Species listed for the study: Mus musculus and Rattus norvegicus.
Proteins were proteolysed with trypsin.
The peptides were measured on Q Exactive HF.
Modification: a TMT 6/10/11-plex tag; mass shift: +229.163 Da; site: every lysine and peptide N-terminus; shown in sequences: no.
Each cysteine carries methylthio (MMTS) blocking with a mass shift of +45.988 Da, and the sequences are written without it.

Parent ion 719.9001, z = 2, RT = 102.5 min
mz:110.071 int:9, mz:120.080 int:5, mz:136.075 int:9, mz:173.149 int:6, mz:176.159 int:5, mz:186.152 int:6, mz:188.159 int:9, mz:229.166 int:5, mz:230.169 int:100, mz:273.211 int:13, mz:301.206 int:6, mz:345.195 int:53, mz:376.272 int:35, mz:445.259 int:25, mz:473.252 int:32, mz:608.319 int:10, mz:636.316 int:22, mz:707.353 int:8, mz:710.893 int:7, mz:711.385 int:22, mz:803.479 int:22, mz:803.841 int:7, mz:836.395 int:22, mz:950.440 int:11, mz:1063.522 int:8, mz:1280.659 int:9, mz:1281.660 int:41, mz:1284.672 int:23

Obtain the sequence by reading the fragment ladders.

In neutral form, the 2+ precursor at m/z 719.9001 has a mass of 1437.786 Da.

b ladder from the N-terminus, baseline proton = 1.007:
b1 345.195: +344.188 = D with the terminal +229.16
b2 473.252: +128.057 = Q
b3 636.316: +163.064 = Y
b4 707.353: +71.037 = A
b5 836.395: +129.042 = E
b6 950.440: +114.045 = N
b7 1063.522: +113.082 = L/I
MH+ less water exceeds the last b ion by 357.26, corresponding to K(+229.16)

Record: peptide DQYAENLK, matched; mass 1437.787 Da, calculated. These steps cannot tell L from I.

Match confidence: 99%
Fragment annotation: 376.272 [y1]; 803.479 [y5]; 345.195 [b1]; 473.252 [b2]; 636.316 [b3]; 707.353 [b4]; 836.395 [b5]; 950.440 [b6]; 1063.522 [b7]; 445.259 [a2]; 608.319 [a3]; 710.893 [parent-H2O^2]; 711.385 [parent-NH3^2]; 136.075 [imm. Y]; 230.169 [intact tag]